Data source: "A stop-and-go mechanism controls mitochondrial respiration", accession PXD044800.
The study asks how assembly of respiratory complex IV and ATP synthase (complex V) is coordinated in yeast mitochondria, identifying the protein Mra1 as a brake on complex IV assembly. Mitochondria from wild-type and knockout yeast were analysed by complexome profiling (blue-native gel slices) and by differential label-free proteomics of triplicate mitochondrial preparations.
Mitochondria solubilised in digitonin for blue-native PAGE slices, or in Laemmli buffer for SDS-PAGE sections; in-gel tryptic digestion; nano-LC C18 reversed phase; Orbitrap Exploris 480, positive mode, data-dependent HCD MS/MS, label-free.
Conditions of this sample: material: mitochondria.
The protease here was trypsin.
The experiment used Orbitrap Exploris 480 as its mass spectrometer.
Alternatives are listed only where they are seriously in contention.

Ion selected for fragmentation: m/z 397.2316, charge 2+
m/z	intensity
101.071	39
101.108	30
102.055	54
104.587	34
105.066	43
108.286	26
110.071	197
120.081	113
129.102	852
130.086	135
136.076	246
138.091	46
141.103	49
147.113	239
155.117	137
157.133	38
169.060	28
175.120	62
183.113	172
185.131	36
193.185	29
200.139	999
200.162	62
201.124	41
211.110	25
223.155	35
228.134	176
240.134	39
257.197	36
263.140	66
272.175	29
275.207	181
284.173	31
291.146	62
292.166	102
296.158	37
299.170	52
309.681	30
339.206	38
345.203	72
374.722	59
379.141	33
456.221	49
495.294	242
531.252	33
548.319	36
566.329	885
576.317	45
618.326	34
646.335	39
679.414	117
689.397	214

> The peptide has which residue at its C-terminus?
The residue is lysine (K).

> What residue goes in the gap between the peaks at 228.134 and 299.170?
The observed gap, 71.036, agrees with the residue mass of alanine (A), 71.037.

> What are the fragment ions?
147.113 (y(1) +K) | 275.207 (y(2) +K) | 495.294 (y(4) +GY) | 566.329 (y(5) +A) | 679.414 (y(6) +L) | 228.134 (b(2) +NL) | 299.170 (b(3) +A) | 129.102 (y(1)-H2O) | 130.086 (y(1)-NH3) | 257.197 (y(2)-H2O) | 211.110 (b(2)-NH3) | 200.139 (a(2)) | 292.166 (internal YK) | 101.108 (imm K) | 136.076 (imm Y)

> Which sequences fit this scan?
NLAGYKK (98%)

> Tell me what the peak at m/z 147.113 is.
m/z 147.113 is assigned as y(1), that is, the last residue (K), charge 1+.

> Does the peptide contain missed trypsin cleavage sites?
1, after K6.